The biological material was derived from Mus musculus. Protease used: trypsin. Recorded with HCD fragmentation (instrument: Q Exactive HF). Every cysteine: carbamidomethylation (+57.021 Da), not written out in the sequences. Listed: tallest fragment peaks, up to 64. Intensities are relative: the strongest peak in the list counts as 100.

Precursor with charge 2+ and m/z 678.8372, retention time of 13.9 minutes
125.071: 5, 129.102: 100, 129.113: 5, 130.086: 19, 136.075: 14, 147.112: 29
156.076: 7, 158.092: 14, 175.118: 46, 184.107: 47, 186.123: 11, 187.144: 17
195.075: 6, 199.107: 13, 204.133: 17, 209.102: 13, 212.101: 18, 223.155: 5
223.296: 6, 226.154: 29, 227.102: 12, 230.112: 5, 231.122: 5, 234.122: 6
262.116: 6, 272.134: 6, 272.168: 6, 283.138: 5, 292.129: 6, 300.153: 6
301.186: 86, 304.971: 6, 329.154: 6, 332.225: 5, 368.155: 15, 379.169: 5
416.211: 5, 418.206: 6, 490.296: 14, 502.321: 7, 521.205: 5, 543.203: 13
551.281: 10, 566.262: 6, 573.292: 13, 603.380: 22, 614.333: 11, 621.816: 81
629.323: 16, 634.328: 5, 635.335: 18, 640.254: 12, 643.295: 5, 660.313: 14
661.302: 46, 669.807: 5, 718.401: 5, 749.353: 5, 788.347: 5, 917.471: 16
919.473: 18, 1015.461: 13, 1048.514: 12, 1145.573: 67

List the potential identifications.
NPPENSDIGTGKK
Probability correct: 98%

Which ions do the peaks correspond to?
| m/z | ion |
|---|---|
| 129.102 | y1-H2O+ |
| 130.086 | y1-NH3+ |
| 147.112 | y1+ |
| 184.107 | a2+ |
| 195.075 | b2-NH3+ |
| 212.101 | b2+ |
| 292.129 | b3-NH3+ |
| 332.225 | y3+ |
| 490.296 | y5+ |
| 543.203 | internal-PENSD |
| 573.292 | y11++ |
| 603.380 | y6+ |
| 621.816 | y12++ |
| 640.254 | internal-PPENSD |
| 718.401 | y7+ |
| 919.473 | y9+ |
| 1048.514 | y10+ |
| 1145.573 | y11+ |

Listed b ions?
b2.

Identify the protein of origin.
Eukaryotic translation initiation factor 5 (Eif5, P59325), residues 144 to 156.

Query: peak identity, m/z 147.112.
The identity of the m/z 147.112 peak is y1+: the last residue (K), charge 1+.

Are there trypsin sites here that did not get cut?
Cleavage was missed after K12, for a total of 1.